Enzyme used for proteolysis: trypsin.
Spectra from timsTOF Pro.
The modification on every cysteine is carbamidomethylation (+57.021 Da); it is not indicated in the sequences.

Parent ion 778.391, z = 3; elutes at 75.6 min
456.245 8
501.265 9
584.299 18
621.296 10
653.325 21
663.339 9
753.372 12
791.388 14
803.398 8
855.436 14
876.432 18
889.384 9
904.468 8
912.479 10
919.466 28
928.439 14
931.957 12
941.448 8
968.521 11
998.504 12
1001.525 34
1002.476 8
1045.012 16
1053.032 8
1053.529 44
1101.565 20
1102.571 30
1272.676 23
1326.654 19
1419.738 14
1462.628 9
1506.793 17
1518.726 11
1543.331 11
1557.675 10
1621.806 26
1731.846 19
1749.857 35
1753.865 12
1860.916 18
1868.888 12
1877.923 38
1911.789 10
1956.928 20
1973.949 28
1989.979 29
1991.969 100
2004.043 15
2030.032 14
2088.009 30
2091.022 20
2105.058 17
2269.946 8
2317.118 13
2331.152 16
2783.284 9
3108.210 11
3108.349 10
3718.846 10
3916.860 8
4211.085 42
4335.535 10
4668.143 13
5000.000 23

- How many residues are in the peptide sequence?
  20 residues long.

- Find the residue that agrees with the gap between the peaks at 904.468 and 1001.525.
  The match is proline (P): gap 97.057, residue mass 97.053.

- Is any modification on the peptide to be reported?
  Modifications to report: none.

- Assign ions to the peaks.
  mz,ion
791.388,y6
904.468,y7
1001.525,y8
501.265,y8^2
1102.571,y9
1272.676,y11
1419.738,y12
1506.793,y13
1621.806,y14
1749.857,y15
1877.923,y16
1991.969,y17
2105.058,y18
1053.032,y18^2
456.245,b4
584.299,b5
1731.846,y15-H2O
1860.916,y16-NH3
1973.949,y17-H2O
2088.009,y18-NH3

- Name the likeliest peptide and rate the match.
  1) DIINQQDSFGLTPLHYACIK, probability 99%

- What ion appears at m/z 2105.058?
  m/z: 2105.058 | Ion: y18 | Description: the last 18 residues (INQQDSFGLTPLHYACIK), charge 1+

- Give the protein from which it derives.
  Uncharacterized protein (EDS130_LOCUS13290, A0A814EM07, Adineta ricciae), residues 478 to 497 (not unique: other genes encoding it, 1).

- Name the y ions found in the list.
  y6, y7, y8, y9, y11, y12, y13, y14, y15, y16, y17 and y18.